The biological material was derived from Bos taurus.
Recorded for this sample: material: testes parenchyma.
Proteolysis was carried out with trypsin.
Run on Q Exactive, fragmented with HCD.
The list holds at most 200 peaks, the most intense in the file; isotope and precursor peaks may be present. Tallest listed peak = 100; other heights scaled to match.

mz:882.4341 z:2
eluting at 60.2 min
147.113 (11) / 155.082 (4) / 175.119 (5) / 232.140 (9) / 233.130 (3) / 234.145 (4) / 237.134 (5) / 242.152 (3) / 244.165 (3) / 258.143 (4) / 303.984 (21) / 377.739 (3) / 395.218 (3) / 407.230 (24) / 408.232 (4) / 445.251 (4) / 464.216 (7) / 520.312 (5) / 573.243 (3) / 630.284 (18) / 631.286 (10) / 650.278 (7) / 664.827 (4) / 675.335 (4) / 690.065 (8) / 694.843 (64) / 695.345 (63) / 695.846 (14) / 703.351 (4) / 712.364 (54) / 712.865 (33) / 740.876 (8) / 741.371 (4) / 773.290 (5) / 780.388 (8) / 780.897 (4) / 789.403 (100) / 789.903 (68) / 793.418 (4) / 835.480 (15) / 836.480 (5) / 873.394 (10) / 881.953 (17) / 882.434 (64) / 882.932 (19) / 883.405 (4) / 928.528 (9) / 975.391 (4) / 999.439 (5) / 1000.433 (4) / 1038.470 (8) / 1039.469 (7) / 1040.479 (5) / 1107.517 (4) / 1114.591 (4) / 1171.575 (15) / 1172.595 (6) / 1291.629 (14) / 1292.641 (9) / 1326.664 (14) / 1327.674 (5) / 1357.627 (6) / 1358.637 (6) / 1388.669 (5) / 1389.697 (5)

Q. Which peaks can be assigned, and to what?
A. y1 = 147.113, PG internal = 155.082, y3 = 407.230, y3 M+1 = 408.232, PGPPD internal = 464.216, y4 = 520.312, b7 = 650.278, y13-H2O^2 = 703.351, y13^2 = 712.364, y13^2 M+1 = 712.865, y14^2 = 740.876, y14^2 M+1 = 741.371, y15-H2O^2 = 780.388, y15-H2O^2 M+1 = 780.897, y15^2 = 789.403, y15^2 M+1 = 789.903, prec^2 = 882.434, prec^2 M+1 = 882.932, y8 = 928.528, y10 = 1114.591, y12 = 1326.664, y12 M+1 = 1327.674, b14 = 1357.627, b14 M+1 = 1358.637

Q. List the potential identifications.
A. GEPGPPDAN(deam)GTLHLPYK (confidence 95%)

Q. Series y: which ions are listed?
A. y1, y3, y4, y8, y10, y12, y13, y14 and y15.

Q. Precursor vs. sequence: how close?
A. Taking 882.4336 as the calculated m/z, the error equals +0.6 ppm.

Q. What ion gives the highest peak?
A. m/z 789.403 represents y15^2, namely the last 15 residues (PGPPDANGTLHLPYK), charge 2+.

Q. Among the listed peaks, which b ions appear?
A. b7 and b14.